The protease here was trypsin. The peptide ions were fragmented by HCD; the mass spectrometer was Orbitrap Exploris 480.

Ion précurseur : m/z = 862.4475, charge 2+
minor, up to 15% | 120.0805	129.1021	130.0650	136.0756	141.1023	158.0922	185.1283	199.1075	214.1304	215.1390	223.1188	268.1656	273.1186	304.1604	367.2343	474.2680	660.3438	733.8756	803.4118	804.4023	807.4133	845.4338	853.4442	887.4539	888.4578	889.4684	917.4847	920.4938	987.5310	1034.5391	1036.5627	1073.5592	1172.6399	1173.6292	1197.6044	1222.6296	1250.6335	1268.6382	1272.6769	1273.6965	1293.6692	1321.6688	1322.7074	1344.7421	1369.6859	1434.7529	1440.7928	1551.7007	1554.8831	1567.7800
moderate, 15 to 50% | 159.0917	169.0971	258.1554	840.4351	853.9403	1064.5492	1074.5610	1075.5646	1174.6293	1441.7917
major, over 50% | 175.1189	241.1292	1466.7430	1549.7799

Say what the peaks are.
mz,ion
1466.7430,y12
175.1189,y1
241.1292,b2-NH3
1549.7799,b13
258.1554,b2
1064.5492,b9
159.0917,imm(W)
853.9403,prec-NH3++
1197.6044,y9
733.8756,y12++
1268.6382,y10
807.4133,y6
853.4442,prec-H2O++
1034.5391,y8
120.0805,imm(F)
1321.6688,b11
660.3438,y5
273.1186,y2-NH3
917.4847,b8
136.0756,imm(Y)
1250.6335,b10
199.1075,internal PT
920.4938,y7
803.4118,y13-NH3++
804.4023,b7
1369.6859,y11
474.2680,y4
1293.6692,a11
158.0922,y1-NH3
1036.5627,a9
1222.6296,a10
1434.7529,b12
185.1283,internal AI

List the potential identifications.
TRPTAYNLFWAIDR
Match confidence: very high

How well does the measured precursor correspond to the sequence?
Computed m/z 862.4494, giving -2.2 ppm error.